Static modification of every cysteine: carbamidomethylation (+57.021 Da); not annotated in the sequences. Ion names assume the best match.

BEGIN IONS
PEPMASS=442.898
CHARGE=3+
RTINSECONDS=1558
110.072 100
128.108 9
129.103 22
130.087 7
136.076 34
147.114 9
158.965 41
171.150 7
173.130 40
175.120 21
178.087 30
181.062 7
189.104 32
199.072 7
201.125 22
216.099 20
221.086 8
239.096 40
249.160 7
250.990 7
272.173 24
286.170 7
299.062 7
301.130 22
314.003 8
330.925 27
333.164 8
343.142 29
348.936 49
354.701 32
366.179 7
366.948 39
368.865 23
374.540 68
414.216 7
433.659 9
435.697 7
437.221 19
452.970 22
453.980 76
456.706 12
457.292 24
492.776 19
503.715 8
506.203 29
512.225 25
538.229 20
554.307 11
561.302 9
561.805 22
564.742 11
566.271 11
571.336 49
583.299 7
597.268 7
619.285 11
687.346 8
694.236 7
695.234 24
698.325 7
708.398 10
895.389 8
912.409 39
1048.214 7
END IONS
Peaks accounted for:
ion	m/z
y1	175.120
y2	272.173
y4	457.292
y5	571.336
y5 2+	286.170
y6	708.398
y6 2+	354.701
y8 2+	492.776
y9 2+	561.302
y9 3+	374.540
b2	343.142
b3	506.203
b4	619.285
b6 2+	435.697
y5-NH3	554.307
a1	178.087
p-NH3 3+	437.221
internal-HYI	414.216
Imm-H	110.072
Imm-Y	136.076
Interpretation: (ac)-YHYIHNGKPR
Reliability: near certain
Modified residues: acetylation on the N-terminus
Chemical formula: C61H87N19O15
Monoisotopic mass: 1325.6629 Da
Bonds covered: 8 of 9
From protein: Protein kinase C-binding protein NELL1 (NELL1, Q92832)
Protein positions: 127-136
Organism: Homo sapiens
Measured neutral mass: 1325.672 Da
Order taken from the database: G7-K8

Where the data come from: The sample comes from Homo sapiens. Proteolysis: trypsin. Frag. method: HCD.